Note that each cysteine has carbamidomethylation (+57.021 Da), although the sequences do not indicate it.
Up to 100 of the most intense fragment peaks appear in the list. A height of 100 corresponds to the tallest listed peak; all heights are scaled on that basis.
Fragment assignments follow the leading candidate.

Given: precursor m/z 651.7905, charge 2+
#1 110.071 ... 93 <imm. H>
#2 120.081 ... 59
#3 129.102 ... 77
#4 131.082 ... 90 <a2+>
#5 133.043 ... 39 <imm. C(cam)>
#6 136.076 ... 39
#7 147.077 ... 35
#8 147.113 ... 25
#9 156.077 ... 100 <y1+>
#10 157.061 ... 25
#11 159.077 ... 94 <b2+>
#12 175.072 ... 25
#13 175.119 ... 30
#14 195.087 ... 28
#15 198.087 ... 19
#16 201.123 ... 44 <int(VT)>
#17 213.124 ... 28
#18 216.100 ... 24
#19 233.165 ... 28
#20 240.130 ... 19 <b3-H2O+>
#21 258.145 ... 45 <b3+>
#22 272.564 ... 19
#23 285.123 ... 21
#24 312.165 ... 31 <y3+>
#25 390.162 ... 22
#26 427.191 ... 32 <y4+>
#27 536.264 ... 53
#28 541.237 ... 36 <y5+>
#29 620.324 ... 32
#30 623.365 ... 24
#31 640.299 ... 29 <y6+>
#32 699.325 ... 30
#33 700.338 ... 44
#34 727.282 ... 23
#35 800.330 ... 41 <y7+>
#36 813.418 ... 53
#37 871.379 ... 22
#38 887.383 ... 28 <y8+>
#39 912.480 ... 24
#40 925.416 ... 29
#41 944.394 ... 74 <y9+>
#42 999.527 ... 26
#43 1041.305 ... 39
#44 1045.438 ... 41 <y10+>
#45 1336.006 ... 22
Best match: SAVTGSCVNDGVH - confident
Molecular formula: C51H83N17O21S; Theoretical neutral mass: 1301.5670 Da; Error: -0.4 ppm; Intensity explained: 47%; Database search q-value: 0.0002; Termini: one end was not made by the enzyme

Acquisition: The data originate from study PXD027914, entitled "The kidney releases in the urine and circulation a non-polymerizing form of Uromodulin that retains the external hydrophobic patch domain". Organism: Homo sapiens. For digestion, trypsin was used. Fragmentation: HCD.